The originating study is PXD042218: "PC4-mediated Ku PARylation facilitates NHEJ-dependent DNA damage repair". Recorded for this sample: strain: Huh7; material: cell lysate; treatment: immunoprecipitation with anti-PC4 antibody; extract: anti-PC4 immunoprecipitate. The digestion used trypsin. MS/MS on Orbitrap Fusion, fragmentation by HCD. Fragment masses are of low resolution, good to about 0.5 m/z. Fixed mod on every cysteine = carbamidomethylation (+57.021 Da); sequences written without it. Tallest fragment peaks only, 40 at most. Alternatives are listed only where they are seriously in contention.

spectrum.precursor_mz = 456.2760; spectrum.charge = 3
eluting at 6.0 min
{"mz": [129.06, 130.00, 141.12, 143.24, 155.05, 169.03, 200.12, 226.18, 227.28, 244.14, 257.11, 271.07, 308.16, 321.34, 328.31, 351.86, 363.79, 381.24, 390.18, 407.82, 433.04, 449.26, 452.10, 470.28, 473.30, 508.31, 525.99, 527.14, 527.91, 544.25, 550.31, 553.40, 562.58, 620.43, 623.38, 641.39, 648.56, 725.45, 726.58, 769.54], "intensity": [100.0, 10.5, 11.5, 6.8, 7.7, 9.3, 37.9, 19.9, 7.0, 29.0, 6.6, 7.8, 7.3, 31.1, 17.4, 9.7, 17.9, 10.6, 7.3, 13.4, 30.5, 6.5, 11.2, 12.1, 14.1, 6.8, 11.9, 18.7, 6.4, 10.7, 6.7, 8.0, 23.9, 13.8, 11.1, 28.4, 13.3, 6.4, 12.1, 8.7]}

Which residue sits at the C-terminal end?
K (lysine).

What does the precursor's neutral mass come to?
Computed: 1365.806 Da. Method: (m/z − 1.00728) × 3.

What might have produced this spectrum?
AGAAKAKKPAGATPK
Reliability: almost certain

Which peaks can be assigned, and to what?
{"b2+": 129.06, "b3+": 200.12, "y2-H2O+": 226.18, "y2+": 244.14, "b4+": 271.07, "y7++": 321.34, "b8++": 363.79, "b5-H2O+": 381.24, "y12+++": 390.18, "b14+++ or y13-H2O+++": 407.82, "y14+++": 433.04, "y9++": 449.26, "b6+": 470.28, "y5+": 473.30, "y6+": 544.25, "b13-H2O++": 553.40, "b13++": 562.58, "y7-H2O+": 623.38, "y7+": 641.39, "y14++": 648.56, "b8+": 726.58, "y8+": 769.54}

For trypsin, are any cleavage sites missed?
2 (after K5 and K7).

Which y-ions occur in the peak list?
y2, y5, y6, y7, y8, y9, y12 and y14.

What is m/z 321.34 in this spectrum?
The ion at m/z 321.34 is y7++, corresponding to the last 7 residues (PAGATPK), charge 2+.

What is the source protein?
Histone H1.5 (H1-5, P16401), residues 126 to 140.